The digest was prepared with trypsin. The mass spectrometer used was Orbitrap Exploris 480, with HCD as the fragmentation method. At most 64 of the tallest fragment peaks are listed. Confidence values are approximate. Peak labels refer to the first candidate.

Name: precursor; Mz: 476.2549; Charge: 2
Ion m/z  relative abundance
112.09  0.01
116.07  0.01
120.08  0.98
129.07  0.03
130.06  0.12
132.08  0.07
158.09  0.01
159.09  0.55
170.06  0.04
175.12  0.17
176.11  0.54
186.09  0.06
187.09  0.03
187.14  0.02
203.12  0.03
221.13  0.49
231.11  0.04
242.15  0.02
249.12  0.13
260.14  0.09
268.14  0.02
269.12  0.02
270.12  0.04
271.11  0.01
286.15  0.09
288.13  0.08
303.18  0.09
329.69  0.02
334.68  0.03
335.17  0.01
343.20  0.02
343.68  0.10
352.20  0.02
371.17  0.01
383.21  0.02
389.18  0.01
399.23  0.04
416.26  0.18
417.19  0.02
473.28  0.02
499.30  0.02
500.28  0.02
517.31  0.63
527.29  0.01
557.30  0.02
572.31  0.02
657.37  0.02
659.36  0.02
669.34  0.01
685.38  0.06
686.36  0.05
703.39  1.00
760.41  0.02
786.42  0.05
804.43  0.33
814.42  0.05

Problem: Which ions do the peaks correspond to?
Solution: 175.12: y1; 303.18: y2; 416.26: y3; 517.31: y4; 703.39: y5; 352.20: y5(2+); 804.43: y6; 249.12: b2; 158.09: y1-NH3; 286.15: y2-NH3; 399.23: y3-NH3; 499.30: y4-H2O; 500.28: y4-NH3; 685.38: y5-H2O; 686.36: y5-NH3; 343.20: y5-H2O(2+); 343.68: y5-NH3(2+); 786.42: y6-H2O; 231.11: b2-H2O; 417.19: b3-H2O; 221.13: a2; 242.15: int IQ; 260.14: int TW-CO; 270.12: int TW-H2O; 288.13: int TW; 371.17: int TWT-H2O; 389.18: int TWT; 112.09: imm(R-NH3); 120.08: imm(F); 159.09: imm(W)

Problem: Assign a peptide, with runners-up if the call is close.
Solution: FTWTIQR - very strong, 99%

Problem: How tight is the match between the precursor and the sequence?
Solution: Taking 476.2560 as the calculated m/z, the error equals -2.3 ppm.

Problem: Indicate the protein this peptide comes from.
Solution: (rape) hypothetical protein (DARMORV10_C03P51130.1, A0A816IBB4, Brassica napus), residues 244 to 250 (not unique: other genes encoding it, 7).

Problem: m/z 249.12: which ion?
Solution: The peak at m/z 249.12 belongs to b2, i.e. the first 2 residues (FT), charge 1+.

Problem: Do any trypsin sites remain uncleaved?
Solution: There are none.